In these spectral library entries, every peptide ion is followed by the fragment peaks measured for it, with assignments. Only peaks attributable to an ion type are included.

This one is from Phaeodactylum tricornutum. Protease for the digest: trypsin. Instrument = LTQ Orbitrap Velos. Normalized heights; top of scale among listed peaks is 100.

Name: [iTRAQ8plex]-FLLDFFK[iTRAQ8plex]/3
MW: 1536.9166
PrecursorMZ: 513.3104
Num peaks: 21
227.176 3 internal LL
229.118 14 internal LD
235.108 16 internal DF-CO
263.103 3 internal DF
299.695 10 y2 2+
305.209 15 intact tag
342.202 6 internal LLD
376.186 2 internal LDF
424.283 8 a1
451.315 100 y1
452.278 89 b1
537.367 12 a2
565.362 78 b2
598.384 59 y2
650.450 3 a3
678.445 13 b3
745.451 12 y3
793.472 92 b4
860.477 13 y4
912.545 6 a5
940.539 11 b5
Confidence in the match: 99%

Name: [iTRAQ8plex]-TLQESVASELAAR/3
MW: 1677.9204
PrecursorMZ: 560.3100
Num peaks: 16
102.055 12 E immonium
175.119 14 y1
406.257 16 b1
430.276 19 y4
519.341 28 b2
554.304 15 parent-H2O 3+
646.349 64 y6
699.382 11 y7-H2O
717.389 100 y7
776.442 22 b4
816.458 26 y8
845.458 43 b5-H2O
863.469 19 b5
903.490 20 y9
962.557 12 b6
1032.532 18 y10
Confidence in the match: 99%